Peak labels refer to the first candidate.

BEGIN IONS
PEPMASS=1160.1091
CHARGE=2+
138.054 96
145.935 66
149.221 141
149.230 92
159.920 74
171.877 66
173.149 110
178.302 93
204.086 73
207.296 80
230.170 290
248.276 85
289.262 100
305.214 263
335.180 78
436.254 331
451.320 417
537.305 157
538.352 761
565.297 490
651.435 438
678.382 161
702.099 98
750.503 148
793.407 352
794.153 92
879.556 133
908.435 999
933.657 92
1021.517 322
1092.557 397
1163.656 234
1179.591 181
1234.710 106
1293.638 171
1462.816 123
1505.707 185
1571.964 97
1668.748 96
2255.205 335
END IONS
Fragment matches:
* 451.320 = y1
* 538.352 = y2
* 651.435 = y3
* 750.503 = y4
* 436.254 = b1
* 565.297 = b2
* 678.382 = b3
* 793.407 = b4
* 908.435 = b5
* 1021.517 = b6
* 1092.557 = b7
* 1179.591 = b8
* 1293.638 = b9
* 1163.656 = y8-CH4SO
* 1462.816 = y11-CH4SO
* 1505.707 = b11-CH4SO
* 537.305 = a2
* 305.214 = whole tag
Best hit: [+304.2071]-MEIDDLASNM[+15.9949]EVISK[+304.2071]
How sure: very strong
Could also be: none in contention
Modifications: a TMTpro tag on the N-terminus, oxidation on M10 and a TMTpro tag on K15 | Explained intensity: 71% | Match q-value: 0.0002 | From protein: Myosin-1 (Myh1, Q5SX40) | Residues: 1233-1247 | Protein's organism: Mus musculus | Neutral mass: 2318.204 Da | Order taken from the database: M10-E11

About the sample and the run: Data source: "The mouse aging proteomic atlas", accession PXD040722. Organism of origin: Mus musculus. The digestion used trypsin. MS used: Orbitrap Fusion Lumos.